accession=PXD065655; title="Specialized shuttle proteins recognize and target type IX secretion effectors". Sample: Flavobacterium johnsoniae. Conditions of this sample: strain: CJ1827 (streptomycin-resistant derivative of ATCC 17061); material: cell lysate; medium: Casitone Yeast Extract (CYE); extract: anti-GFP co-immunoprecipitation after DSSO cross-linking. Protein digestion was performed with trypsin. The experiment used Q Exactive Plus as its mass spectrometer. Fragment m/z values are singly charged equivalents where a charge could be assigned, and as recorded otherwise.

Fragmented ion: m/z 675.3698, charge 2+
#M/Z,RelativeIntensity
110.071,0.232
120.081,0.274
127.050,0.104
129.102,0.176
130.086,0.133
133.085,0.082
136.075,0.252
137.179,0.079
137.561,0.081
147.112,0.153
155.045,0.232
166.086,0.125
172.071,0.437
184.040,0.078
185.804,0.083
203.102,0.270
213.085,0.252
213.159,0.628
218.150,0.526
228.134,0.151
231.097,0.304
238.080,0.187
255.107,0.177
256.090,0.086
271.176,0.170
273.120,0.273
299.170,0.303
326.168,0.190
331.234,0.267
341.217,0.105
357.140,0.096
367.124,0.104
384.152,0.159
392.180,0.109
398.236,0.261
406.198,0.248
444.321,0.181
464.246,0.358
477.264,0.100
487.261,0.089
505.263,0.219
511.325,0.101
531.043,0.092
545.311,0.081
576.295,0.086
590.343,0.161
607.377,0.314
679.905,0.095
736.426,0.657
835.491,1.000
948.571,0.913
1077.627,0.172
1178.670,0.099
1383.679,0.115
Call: GNTELVEYLIAK
Chance of being right: 99%
Modified residues: none; Chemical formula: C61H100N14O20; Monoisotopic mass: 1348.7238 Da; Intensity explained: 69%; Cleavages seen: 10 of 11; Taxon: Flavobacterium johnsoniae; Measured neutral mass: 1348.725 Da; Stretches of unproven order: G1-N2
Ion assignments:
147.11,y1
218.15,y2
331.23,y3
444.32,y4
607.38,y5
736.43,y6
835.49,y7
948.57,y8
1077.63,y9
1178.67,y10
172.07,b2
273.12,b3
129.10,y1-H2O
130.09,y1-NH3
590.34,y5-NH3
155.05,b2-NH3
255.11,b3-H2O
256.09,b3-NH3
384.15,b4-H2O
203.10,internal-TE-CO
213.09,internal-TE-H2O
213.16,internal-LV
231.10,internal-TE
392.18,internal-VEY
406.20,internal-EYL
505.26,internal-LVEY
136.08,Imm-Y